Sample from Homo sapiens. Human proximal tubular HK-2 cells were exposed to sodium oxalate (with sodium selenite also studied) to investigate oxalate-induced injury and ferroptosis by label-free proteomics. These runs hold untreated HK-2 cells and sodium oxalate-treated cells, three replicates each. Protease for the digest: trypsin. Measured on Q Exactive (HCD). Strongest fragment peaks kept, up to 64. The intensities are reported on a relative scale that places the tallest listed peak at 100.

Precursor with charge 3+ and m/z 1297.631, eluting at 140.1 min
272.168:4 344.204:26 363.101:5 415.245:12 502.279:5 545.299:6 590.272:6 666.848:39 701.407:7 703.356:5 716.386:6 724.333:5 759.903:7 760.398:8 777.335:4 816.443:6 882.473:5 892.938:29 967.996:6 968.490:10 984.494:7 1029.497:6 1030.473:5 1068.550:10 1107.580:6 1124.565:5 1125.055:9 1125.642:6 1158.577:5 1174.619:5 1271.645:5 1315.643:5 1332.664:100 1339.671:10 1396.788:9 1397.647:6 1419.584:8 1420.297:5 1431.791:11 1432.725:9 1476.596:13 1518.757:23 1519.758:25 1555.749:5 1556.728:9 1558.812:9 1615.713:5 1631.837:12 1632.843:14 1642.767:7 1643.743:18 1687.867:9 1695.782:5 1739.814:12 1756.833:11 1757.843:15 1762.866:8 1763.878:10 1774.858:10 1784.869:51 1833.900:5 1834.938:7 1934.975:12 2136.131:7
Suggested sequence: MVIASC[Carbamidomethyl]DYNC[Carbamidomethyl]SNEVLSITAMLSVPQC[Carbamidomethyl]FVRPTEAK - 0.90
Formula: C165H268N44O54S5 | Calculated monoisotopic mass: 3889.8181 Da | Backbone bonds with an ion: 14 of 33 | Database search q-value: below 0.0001 | From protein: ATP-dependent RNA helicase DHX15 (DHX15, O43143) | Location: 574-607
What each peak is: 545.299 (y5), 701.407 (y6), 1107.580 (y9), 1332.664 (y11), 666.848 (y11^2), 716.386 (y12^2), 1518.757 (y13), 759.903 (y13^2), 1631.837 (y14), 816.443 (y14^2), 1762.866 (y15), 1833.900 (y16), 1934.975 (y17), 967.996 (y17^2), 344.204 (b3), 415.245 (b4), 502.279 (b5), 777.335 (b7), 1315.643 (y11-17), 363.101 (int(SC[Carbamidomethyl]D)), 760.398 (y13^2 iso1), 968.490 (y17^2 iso1), 1519.758 (y13 iso1), 1632.843 (y14 iso1), 1763.878 (y15 iso1)